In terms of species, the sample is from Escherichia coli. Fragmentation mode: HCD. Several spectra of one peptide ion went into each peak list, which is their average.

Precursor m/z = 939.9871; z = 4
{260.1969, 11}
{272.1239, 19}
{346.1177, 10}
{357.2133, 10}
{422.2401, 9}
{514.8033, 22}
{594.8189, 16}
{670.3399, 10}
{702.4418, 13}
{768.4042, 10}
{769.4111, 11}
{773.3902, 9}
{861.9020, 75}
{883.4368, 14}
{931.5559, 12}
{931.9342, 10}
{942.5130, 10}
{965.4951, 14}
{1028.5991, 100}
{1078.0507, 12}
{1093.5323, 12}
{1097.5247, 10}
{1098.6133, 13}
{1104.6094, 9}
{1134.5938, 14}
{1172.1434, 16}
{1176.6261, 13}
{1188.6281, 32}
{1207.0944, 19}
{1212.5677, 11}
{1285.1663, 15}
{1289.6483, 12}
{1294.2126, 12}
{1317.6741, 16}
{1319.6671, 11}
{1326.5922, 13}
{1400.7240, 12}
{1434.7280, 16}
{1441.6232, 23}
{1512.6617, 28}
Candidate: GN[Deamidated]VINLSLGFSHPVDHQLPAGITAEC[Carbamidomethyl]PTQTEIVLK [likely] or GNVIN[Deamidated]LSLGFSHPVDHQLPAGITAEC[Carbamidomethyl]PTQTEIVLK [long shot]
From protein: Large ribosomal subunit protein uL6 (rplF, P0AG55)
Species: Escherichia coli
Peak identities under the best match: y2 260.1969, y6 702.4418, y9 1028.5991, y9++ 514.8033, y10 1188.6281, y10++ 594.8189, y11 1317.6741, b3 272.1239, b18++ 965.4951, b21++ 1078.0507, b22++ 1134.5938, b25++ 1285.1663, b13-H2O 1319.6671, internal PTQTEI 670.3399